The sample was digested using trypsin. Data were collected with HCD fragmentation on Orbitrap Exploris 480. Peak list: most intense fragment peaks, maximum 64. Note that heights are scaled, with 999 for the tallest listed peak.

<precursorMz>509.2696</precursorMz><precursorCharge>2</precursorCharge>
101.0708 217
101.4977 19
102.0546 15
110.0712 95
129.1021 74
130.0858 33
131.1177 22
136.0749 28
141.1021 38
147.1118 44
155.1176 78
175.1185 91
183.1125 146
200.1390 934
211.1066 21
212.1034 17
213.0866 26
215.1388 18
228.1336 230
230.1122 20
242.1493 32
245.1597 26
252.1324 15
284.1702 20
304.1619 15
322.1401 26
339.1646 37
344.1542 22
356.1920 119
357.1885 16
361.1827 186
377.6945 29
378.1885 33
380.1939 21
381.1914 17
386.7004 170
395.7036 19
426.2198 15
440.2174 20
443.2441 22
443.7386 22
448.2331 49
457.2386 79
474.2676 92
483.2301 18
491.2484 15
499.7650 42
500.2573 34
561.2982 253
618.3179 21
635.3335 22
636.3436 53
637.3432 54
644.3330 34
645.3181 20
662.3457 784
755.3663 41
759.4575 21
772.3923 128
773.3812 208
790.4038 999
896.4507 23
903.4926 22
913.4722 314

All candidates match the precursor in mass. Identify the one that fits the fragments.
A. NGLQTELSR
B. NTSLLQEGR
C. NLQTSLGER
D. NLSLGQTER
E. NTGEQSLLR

Select C (NLQTSLGER). Matched b and y ions per candidate: 2 for A, 3 for B, 12 for C, 6 for D and 2 for E.

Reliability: 99%
Fragment matches:
imm(Q): 101.0708
imm(E): 102.0546
y1: 175.1185
a2: 200.1390
b2-NH3: 211.1066
internal QT-H2O: 212.1034
b2: 228.1336
internal QT: 230.1122
internal LQ: 242.1493
y2: 304.1619
b3-NH3: 339.1646
y3-NH3: 344.1542
b3: 356.1920
y3: 361.1827
y7-H2O^2+: 386.7004
y7^2+: 395.7036
b4-NH3: 440.2174
y8-H2O^2+: 443.2441
y8-NH3^2+: 443.7386
b4: 457.2386
y4: 474.2676
y5: 561.2982
y6-H2O: 644.3330
y6-NH3: 645.3181
y6: 662.3457
y7-H2O: 772.3923
y7-NH3: 773.3812
y7: 790.4038
y8: 903.4926